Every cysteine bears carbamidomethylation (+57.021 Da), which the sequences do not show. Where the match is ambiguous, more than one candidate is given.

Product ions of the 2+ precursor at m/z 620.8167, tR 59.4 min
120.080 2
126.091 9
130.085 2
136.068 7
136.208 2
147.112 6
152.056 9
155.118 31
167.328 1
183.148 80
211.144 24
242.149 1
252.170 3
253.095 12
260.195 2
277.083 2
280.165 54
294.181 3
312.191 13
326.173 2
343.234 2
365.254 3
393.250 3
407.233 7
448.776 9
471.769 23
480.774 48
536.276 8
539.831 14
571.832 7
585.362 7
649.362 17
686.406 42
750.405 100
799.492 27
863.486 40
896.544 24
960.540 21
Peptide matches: {"S[Phospho]LPITIEM[Oxidation]LK": 0.99}
Calculated monoisotopic mass: 1239.6186 Da
Mass error: +0.2 ppm
Intensity explained: 87%
Cleavages seen: 8 of 9
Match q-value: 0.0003
Protein's organism: Mus musculus
Observed mass: 1239.619 Da
Residues whose order the peaks leave open: S1-L2
Fragment ions: 130.085 -> y1-NH3, 147.112 -> y1, 183.148 -> int LP-CO, 211.144 -> int LP, 253.095 -> a2, 260.195 -> y2, 277.083 -> int EM[Oxidation], 280.165 -> b3-H3PO4, 294.181 -> int PIT-H2O, 312.191 -> int PIT, 343.234 -> y3-CH4SO, 393.250 -> b4-H3PO4, 407.233 -> y3, 448.776 -> y8-CH4SO++, 471.769 -> y8-H2O++, 480.774 -> y8++, 536.276 -> y4, 571.832 -> precursor-H3PO4++, 585.362 -> y5-CH4SO, 649.362 -> y5, 686.406 -> y6-CH4SO, 750.405 -> y6, 799.492 -> y7-CH4SO, 863.486 -> y7, 896.544 -> y8-CH4SO, 960.540 -> y8

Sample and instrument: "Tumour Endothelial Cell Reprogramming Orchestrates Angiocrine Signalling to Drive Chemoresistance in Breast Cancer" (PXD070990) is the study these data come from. Sample organism: Mus musculus. Cells lysed in 8 M urea, reduced, alkylated, trypsin-bead digested, C18 desalted; phosphopeptides enriched with TiO2; label-free LC-MS/MS on Q Exactive, Mascot search, Pescal quantification. Recorded for this sample: strain: MMTV-PyMT tumour-derived cancer cells; material: cultured tumour epithelial cells; time: 2 days; extract: phosphopeptides (TiO2 enrichment). Digested with trypsin. The mass spectrometer used for acquisition was Q Exactive.